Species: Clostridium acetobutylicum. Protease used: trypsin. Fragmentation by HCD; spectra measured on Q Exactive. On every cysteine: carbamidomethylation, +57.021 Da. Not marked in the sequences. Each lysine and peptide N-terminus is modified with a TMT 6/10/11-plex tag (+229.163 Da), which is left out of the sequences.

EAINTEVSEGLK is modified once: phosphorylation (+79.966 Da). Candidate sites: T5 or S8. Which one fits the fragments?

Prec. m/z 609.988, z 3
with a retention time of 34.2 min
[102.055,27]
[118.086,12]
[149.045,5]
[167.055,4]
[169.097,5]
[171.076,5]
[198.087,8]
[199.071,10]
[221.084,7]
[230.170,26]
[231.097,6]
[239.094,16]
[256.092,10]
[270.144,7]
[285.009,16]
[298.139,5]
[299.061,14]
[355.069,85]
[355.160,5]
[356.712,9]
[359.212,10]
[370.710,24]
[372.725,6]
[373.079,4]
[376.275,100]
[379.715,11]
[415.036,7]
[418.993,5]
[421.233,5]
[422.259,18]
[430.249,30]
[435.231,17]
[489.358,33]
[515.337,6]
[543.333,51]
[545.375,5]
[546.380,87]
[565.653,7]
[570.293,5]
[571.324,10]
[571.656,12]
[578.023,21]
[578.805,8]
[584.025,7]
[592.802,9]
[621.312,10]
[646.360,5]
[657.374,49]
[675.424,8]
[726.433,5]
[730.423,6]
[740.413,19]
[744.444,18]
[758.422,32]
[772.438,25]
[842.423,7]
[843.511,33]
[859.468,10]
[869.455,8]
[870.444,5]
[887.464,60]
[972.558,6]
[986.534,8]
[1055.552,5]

Looking at b5 at 758.422, b6 at 887.464 and b7 at 986.534, the match is with S8, not with T5. Site = S8; peptide = EAINTEVS(ph)EGLK.

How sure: 0.99
Fragment ions:
102.055  Imm-E
230.170  tag ion
231.097  internal-TE
359.212  b1
372.725  y5-98^2
376.275  y1
422.259  y6-98^2
430.249  b2
489.358  y2
515.337  a3
543.333  b3
546.380  y3
657.374  b4
675.424  y4
730.423  a5
740.413  b5-18
744.444  y5-98
758.422  b5
842.423  y5
843.511  y6-98
859.468  a6
869.455  b6-18
870.444  b6-17
887.464  b6
972.558  y7-98
986.534  b7
1055.552  b8-98